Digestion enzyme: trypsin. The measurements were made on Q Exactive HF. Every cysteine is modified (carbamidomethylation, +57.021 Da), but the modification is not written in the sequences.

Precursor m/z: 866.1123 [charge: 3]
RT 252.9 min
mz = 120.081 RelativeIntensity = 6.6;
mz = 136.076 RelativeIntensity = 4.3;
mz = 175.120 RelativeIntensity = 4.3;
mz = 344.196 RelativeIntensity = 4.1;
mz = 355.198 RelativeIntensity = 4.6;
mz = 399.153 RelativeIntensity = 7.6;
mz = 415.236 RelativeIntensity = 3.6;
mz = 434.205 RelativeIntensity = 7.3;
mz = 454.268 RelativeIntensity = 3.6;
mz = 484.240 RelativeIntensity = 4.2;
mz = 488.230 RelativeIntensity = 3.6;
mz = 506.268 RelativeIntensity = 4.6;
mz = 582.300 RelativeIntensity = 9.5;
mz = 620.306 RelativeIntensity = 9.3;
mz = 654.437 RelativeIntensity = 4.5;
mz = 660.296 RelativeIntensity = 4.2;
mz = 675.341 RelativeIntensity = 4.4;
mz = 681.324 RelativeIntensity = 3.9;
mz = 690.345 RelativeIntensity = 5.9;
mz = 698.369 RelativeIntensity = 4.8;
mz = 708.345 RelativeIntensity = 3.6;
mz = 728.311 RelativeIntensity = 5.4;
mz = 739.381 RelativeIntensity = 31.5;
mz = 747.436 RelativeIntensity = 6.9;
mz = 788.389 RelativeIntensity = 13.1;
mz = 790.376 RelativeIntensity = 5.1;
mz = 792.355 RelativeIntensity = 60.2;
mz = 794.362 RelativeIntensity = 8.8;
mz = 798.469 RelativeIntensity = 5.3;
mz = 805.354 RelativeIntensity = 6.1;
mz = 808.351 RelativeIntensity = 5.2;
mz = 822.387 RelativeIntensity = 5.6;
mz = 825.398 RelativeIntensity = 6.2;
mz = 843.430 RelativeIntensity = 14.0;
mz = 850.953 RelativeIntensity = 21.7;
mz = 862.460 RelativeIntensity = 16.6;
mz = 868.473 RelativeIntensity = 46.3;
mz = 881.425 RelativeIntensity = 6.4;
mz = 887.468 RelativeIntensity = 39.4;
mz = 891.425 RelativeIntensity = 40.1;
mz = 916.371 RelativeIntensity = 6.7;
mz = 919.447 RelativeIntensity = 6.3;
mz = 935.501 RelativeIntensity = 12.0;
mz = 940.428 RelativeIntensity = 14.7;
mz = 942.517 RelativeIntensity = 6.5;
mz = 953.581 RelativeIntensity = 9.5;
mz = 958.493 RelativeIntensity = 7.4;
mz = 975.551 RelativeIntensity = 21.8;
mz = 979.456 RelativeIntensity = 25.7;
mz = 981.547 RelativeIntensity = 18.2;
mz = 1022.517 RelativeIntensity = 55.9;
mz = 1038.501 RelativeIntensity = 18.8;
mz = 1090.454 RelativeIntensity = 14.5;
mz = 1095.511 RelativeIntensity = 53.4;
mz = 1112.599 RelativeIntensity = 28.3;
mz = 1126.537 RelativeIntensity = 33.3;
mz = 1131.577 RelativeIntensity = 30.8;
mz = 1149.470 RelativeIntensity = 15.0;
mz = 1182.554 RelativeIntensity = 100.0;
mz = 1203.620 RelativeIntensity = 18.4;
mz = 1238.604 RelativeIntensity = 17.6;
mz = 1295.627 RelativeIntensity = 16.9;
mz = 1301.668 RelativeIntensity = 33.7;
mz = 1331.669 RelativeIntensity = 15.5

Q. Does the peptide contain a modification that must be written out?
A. No modification to report.

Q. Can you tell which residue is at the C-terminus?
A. That is lysine (K).

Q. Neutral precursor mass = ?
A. The expression (m/z − 1.00728) × 3 evaluates to 2595.315 Da.

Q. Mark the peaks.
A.
506.268: y4
620.306: y5
792.355: y7
891.425: y8
1038.501: y9
1095.511: y10
1182.554: y11
1295.627: y12
434.205: b4
660.296: b6
788.389: b7
887.468: b8
1131.577: b10
1301.668: b12
484.240: b9-NH3++
344.196: internal-VPF
355.198: internal-PEK
415.236: internal-PFVA
454.268: internal-PEKV
120.081: imm F
136.076: imm Y

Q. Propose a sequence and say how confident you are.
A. VGYNPEKVPFVAISGFVGDNMVEK (very high, 99%)